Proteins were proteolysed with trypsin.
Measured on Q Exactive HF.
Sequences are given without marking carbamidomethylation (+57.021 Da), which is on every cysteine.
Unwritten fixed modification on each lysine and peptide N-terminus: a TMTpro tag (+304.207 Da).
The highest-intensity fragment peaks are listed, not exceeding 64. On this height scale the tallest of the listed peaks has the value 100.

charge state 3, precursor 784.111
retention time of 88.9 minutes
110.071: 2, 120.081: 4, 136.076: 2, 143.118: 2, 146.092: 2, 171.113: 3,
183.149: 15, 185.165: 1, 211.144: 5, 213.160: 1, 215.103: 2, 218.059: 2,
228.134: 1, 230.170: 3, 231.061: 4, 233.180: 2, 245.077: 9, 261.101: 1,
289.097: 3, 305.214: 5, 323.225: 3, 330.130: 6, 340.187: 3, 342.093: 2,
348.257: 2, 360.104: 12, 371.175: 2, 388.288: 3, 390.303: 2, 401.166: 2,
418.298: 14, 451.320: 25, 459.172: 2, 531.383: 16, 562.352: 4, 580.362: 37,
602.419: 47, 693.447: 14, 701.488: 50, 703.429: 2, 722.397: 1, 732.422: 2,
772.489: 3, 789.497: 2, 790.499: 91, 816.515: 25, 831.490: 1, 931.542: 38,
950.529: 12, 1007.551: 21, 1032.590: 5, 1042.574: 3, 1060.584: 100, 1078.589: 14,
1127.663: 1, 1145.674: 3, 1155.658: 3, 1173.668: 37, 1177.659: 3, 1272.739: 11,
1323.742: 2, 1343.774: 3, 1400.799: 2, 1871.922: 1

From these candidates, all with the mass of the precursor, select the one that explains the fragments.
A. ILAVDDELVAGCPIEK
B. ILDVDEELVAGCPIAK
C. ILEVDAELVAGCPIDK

ILAVDDELVAGCPIEK (A). b and y ion matches: 19 for A, 3 for B and 3 for C.

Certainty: high
Ion assignments: internal AV-CO (143.118) | internal AV (171.113) | internal PI-CO (183.149) | internal LV-CO (185.165) | internal PI (211.144) | internal LV (213.160) | internal VD (215.103) | internal GC (218.059) | internal VAG (228.134) | internal DD (231.061) | internal DE (245.077) | internal AGC (289.097) | cleaved tag (305.214) | internal VDD (330.130) | internal PIE (340.187) | internal DDE-H2O (342.093) | internal DDE (360.104) | internal CPI (371.175) | a(1) (390.303) | internal AVDD (401.166) | b(1) (418.298) | y(1) (451.320) | internal VDDE (459.172) | b(2) (531.383) | y(2)-H2O (562.352) | y(2) (580.362) | b(3) (602.419) | y(3) (693.447) | b(4) (701.488) | y(4)-H2O (772.489) | y(4) (790.499) | b(5) (816.515) | b(6) (931.542) | y(5) (950.529) | y(6) (1007.551) | a(7) (1032.590) | b(7)-H2O (1042.574) | b(7) (1060.584) | y(7) (1078.589) | a(8) (1145.674) | b(8)-H2O (1155.658) | b(8) (1173.668) | y(8) (1177.659) | b(9) (1272.739) | b(10) (1343.774) | b(11) (1400.799)